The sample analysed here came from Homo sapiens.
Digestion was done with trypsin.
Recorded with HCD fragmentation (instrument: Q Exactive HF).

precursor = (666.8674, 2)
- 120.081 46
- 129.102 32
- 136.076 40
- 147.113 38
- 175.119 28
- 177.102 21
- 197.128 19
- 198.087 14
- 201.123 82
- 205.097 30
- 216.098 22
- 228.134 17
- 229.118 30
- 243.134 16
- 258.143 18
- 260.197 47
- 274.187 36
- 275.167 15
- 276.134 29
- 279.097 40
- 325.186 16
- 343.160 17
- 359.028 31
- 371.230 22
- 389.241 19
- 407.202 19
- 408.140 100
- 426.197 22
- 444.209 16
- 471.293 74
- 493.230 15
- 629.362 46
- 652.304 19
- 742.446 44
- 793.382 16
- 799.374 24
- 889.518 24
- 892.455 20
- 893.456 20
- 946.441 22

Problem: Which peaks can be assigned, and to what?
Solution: {"imm F": 120.081, "y1-H2O": 129.102, "y1": 147.113, "a2": 201.123, "b2": 229.118, "y2-NH3": 258.143, "internal PVQ": 325.186, "b3": 343.160, "b4-H2O": 426.197, "b4": 444.209, "y4": 471.293, "y6": 629.362, "y7": 742.446, "y8": 889.518}

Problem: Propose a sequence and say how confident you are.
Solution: DINTFLGTPVQK (0.90)

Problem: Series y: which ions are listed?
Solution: y1, y4, y6, y7 and y8.

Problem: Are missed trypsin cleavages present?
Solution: The peptide contains none.